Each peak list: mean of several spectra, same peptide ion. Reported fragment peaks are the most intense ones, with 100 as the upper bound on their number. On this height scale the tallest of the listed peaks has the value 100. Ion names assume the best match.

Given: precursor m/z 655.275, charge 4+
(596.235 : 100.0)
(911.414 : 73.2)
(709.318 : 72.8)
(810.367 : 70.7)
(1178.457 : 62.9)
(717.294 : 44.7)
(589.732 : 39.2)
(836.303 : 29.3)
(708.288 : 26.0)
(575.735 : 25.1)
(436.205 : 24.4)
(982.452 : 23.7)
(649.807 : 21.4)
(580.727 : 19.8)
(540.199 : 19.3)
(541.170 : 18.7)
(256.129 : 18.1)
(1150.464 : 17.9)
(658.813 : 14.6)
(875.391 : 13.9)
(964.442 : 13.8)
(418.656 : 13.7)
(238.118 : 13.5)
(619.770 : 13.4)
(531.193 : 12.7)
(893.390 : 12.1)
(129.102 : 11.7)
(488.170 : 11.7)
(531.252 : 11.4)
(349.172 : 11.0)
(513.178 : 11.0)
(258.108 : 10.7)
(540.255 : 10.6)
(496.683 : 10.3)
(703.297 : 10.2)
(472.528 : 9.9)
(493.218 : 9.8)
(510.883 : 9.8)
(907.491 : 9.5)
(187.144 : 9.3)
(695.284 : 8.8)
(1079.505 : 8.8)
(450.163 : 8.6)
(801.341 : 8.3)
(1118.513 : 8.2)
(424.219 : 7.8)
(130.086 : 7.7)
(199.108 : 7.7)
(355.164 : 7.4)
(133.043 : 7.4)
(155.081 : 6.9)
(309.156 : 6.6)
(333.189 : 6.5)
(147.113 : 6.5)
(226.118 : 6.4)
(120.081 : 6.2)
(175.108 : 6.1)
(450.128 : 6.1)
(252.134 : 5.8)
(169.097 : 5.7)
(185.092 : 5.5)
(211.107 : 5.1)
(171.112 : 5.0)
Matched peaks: 147.113 = y1, 349.172 = y3, 436.205 = y4, 596.235 = y5, 709.318 = y6, 355.164 = y6(2+), 810.367 = y7, 911.414 = y8, 982.452 = y9, 1079.505 = y10, 540.255 = y10(2+), 129.102 = y1-H2O, 130.086 = y1-NH3, 964.442 = y9-H2O, 531.252 = y10-H2O(2+), 1118.513 = y11-H2O, 658.813 = y13-H2O(2+), 541.170 = b9-NH3(2+), 155.081 = internal GP, 169.097 = internal PA, 171.112 = internal PT-CO, 199.108 = internal PT, 226.118 = internal GPA, 238.118 = internal PTG-H2O, 256.129 = internal PTG, 424.219 = internal PTGPA, 450.128 = internal C(cam)SSD, 133.043 = immonium C(cam)
Sequence: MDC(cam)C(cam)ASRGC(cam)SVPTGPATTIC(cam)SSDK (prob. 0.90)
Calculated mass: 2617.0699 Da | Intensity explained: 52% | Organism: Homo sapiens

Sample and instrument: In terms of species, the sample is from Homo sapiens. Fragmented using HCD.